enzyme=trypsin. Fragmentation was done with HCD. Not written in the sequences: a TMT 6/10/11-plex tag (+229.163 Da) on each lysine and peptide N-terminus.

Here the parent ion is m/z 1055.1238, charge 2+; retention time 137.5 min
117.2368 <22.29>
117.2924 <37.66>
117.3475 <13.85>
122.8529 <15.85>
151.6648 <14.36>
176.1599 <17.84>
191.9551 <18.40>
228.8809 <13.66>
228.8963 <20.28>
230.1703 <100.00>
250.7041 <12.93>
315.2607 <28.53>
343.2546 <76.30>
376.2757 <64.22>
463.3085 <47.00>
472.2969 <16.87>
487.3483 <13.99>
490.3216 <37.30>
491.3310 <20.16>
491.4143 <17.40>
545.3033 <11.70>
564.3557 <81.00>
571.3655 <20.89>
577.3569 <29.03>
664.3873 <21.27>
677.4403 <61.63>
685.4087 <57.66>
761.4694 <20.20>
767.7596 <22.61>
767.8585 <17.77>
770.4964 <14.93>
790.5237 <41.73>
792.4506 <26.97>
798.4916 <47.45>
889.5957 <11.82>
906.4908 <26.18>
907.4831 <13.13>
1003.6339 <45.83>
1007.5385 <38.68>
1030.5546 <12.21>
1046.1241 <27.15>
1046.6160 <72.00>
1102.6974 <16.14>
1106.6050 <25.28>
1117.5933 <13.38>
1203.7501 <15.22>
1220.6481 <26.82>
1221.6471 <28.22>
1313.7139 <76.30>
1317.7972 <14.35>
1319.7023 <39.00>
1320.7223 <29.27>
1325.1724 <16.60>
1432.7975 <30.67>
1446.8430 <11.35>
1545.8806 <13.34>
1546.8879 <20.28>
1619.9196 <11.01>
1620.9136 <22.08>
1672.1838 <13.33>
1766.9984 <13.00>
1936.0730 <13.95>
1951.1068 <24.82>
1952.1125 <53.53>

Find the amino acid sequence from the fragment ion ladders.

Precursor m/z 1055.1238 at 2+ works out to 2108.233 Da neutral mass.

y ladder, starting at 19.018 for water plus a proton, read from the C-terminus:
y1 376.2757: +357.2579 = K(+229.16)
y2 463.3085: +87.0328 = S
y3 564.3557: +101.0472 = T
y4 677.4403: +113.0846 = L/I
y5 790.5237: +113.0834 = L/I
y6 889.5957: +99.0720 = V
y7 1003.6339: +114.0382 = N
y8 1102.6974: +99.0635 = V
y9 1203.7501: +101.0527 = T
y10 1317.7972: +114.0471 = N
y(n) 1619.9196: +302.1224 = a gap, left open
y(n) 1766.9984: +147.0788 = F
MH+ - last y ion: 342.24 = L/I with the terminal +229.16

b ladder as read from the N-terminus, with a proton (1.007) as the base:
b1 343.2546: +342.2473 = L/I with the terminal +229.16
b2 490.3216: +147.0670 = F
b3 577.3569: +87.0353 = S
b4 664.3873: +87.0304 = S
b5 792.4506: +128.0633 = Q
b6 906.4908: +114.0402 = N
b7 1007.5385: +101.0477 = T
b8 1106.6050: +99.0665 = V
b9 1220.6481: +114.0431 = N
b10 1319.7023: +99.0542 = V
b11 1432.7975: +113.0952 = L/I
b12 1545.8806: +113.0831 = L/I
Last b -> MH+ - H2O (whole peptide): 545.35 = a gap, left open

The sequence assigned to this spectrum is LFSSQNTVNVLITSK, and its computed mass is 2108.225 Da. Note that the steps do not separate L from I.

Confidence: 99%
Assignments: 230.1703 -> tag ion, 564.3557 -> y3, 343.2546 -> b1, 1046.6160 -> prec-NH3^2+, 376.2757 -> y1, 677.4403 -> y4, 463.3085 -> y2, 1003.6339 -> y7, 790.5237 -> y5, 1319.7023 -> b10, 1007.5385 -> b7, 490.3216 -> b2, 1432.7975 -> b11, 577.3569 -> b3, 315.2607 -> a1, 1221.6471 -> b9 13C, 1046.1241 -> prec-H2O^2+, 792.4506 -> b5, 1220.6481 -> b9, 906.4908 -> b6, 1106.6050 -> b8, 664.3873 -> b4, 1546.8879 -> b12 13C, 1102.6974 -> y8, 1203.7501 -> y9, 1317.7972 -> y10, 1545.8806 -> b12, 1766.9984 -> y14, 889.5957 -> y6, 1619.9196 -> y13
Apparently also in the isolation window: ELVNIPVSPEELADK/2 at m/z 1056.11, with 472.2969 -> b2, 571.3655 -> b3, 685.4087 -> b4, 798.4916 -> b5, 1117.5933 -> y8, 1313.7139 -> y10, 1620.9136 -> b13